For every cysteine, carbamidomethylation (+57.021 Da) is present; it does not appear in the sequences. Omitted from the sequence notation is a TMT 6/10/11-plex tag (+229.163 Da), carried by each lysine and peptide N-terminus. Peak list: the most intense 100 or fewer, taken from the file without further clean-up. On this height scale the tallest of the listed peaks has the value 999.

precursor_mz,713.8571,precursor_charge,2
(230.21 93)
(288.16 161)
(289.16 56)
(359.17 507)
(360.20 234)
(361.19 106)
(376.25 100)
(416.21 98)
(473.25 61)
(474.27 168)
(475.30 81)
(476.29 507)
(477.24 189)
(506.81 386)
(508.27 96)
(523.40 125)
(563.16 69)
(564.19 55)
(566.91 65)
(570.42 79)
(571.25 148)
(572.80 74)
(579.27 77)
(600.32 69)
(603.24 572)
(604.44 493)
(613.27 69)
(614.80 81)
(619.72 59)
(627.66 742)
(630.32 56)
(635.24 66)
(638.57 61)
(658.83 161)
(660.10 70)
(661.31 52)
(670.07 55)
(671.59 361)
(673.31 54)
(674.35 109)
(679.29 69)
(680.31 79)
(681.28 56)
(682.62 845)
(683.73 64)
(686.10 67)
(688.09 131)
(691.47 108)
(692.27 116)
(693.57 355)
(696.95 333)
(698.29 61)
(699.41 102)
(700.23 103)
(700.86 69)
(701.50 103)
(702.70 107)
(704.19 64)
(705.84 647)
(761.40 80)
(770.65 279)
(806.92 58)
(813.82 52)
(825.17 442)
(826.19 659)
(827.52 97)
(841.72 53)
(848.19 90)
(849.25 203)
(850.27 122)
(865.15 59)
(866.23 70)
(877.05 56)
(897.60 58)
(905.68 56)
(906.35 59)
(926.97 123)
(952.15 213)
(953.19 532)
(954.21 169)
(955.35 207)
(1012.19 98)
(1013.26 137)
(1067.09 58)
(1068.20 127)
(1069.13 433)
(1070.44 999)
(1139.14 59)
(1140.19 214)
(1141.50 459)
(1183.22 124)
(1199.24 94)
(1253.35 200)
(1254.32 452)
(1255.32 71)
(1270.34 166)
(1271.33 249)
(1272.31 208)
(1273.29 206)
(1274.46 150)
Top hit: MLADM[+15.9949]M[+15.9949]GQLR, 0.85; else anything else, 0.15
Modified residues: oxidation on M5 and oxidation on M6 | Share of listed intensity explained: 10% | Cleavages seen: 4 of 9 | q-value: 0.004 | From protein: Tetratricopeptide repeat protein 36 (TTC36, A6NLP5) | Taxon: Homo sapiens | Measured neutral mass: 1425.700 Da
Ions assigned: 288.16 [y(2)], 416.21 [y(3)], 473.25 [y(4)], 953.19 [y(8)], 474.27 [b(2)], 705.84 [p-NH3++], 954.21 [y(8) isotope]

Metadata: The sample analysed here came from Homo sapiens. Recorded for this sample: run type: fraction series; material: hiPSC-derived pancreatic endocrine cells and adult pancreatic islets (mixed in TMT pool); extract: basic pH reversed-phase peptide fraction. Protease used: trypsin. Fragmentation: CID; instrument: Orbitrap Fusion. Low-resolution MS/MS; allow 0.5 m/z on fragment masses.